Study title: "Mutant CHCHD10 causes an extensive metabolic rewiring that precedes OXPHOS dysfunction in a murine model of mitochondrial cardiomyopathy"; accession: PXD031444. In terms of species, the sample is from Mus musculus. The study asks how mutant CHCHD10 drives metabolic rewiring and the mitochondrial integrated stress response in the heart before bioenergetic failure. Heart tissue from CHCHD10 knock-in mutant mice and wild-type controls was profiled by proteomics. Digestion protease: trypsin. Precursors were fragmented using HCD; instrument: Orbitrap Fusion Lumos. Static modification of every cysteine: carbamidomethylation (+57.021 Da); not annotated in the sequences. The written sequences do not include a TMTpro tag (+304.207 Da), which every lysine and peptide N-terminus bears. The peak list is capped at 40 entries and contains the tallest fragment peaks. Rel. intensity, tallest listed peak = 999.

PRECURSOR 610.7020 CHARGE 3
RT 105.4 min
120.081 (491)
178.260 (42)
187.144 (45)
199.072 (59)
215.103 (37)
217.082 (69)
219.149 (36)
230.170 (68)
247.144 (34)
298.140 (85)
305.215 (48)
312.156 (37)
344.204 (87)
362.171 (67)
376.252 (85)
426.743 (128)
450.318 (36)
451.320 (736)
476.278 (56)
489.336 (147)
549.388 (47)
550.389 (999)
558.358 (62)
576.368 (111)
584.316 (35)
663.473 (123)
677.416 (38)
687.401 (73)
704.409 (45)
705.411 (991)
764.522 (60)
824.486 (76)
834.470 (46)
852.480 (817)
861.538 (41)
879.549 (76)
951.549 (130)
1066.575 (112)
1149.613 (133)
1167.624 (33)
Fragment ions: 451.320 (y1 +K); 550.389 (y2 +V); 663.473 (y3 +L); 764.522 (y4 +T); 879.549 (y5 +D); 376.252 (b1 +A); 489.336 (b2 +L); 576.368 (b3 +S); 705.411 (b4 +E); 852.480 (b5 +F); 951.549 (b6 +V); 1066.575 (b7 +D); 1167.624 (b8 +T); 861.538 (y5-H2O); 558.358 (b3-H2O); 687.401 (b4-H2O); 834.470 (b5-H2O); 1149.613 (b8-H2O); 677.416 (a4); 824.486 (a5); 199.072 (internal SE-H2O); 215.103 (internal VD); 217.082 (internal SE); 219.149 (internal FV-CO); 247.144 (internal FV); 362.171 (internal FVD); 120.081 (imm. F); 305.215 (tag ion)
What it could be:
#1 ALSEFVDTLVK [0.99]
Modifications: only the fixed ones; Molecular formula: C72[13C]14H142N14[15N]4O24; Intensity explained: 89%; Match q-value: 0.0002; Source protein: [Pyruvate dehydrogenase (acetyl-transferring)] kinase isozyme 4, mitochondrial (Pdk4, O70571); Location: 112-122; Species: Mus musculus; Observed mass: 1829.084 Da; Stretches of unproven order: none